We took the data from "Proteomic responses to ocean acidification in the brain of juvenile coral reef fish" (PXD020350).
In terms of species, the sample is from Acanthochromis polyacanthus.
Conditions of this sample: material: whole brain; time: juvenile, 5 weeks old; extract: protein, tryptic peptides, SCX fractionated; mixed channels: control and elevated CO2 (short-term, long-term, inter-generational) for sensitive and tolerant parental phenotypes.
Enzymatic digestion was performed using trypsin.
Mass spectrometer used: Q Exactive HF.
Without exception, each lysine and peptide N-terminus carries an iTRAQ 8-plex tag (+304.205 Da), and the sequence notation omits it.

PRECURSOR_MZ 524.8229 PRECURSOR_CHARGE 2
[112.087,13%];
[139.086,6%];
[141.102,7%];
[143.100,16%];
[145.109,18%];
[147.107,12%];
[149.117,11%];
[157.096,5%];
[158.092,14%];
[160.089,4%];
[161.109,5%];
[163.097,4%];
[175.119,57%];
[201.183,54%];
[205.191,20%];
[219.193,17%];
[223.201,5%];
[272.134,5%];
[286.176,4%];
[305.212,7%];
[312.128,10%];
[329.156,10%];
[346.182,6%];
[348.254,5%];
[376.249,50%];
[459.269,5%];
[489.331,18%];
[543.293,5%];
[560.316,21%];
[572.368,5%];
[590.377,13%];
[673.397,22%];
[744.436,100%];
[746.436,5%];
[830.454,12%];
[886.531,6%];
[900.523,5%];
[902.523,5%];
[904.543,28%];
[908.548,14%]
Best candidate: AITLGNR, probability 99%
Mods: only the fixed ones
Chemical formula: C38[13C]7H81N14[15N]O13
Precursor mass error: -3.0 ppm
Share of listed intensity explained: 41%
Bond coverage: 5 of 6
Observed mass: 1047.631 Da
Assignments: y1 at 175.119, b1 at 376.249, y6 at 673.397, y5 at 560.316, b2 at 489.331, y1-NH3 at 158.092, b3 at 590.377, imm R-NH3 at 112.087, y3-NH3 at 329.156, intact tag at 305.212, y3 at 346.182, a1 at 348.254, b3-H2O at 572.368, y2-NH3 at 272.134, y4 at 459.269, y5-NH3 at 543.293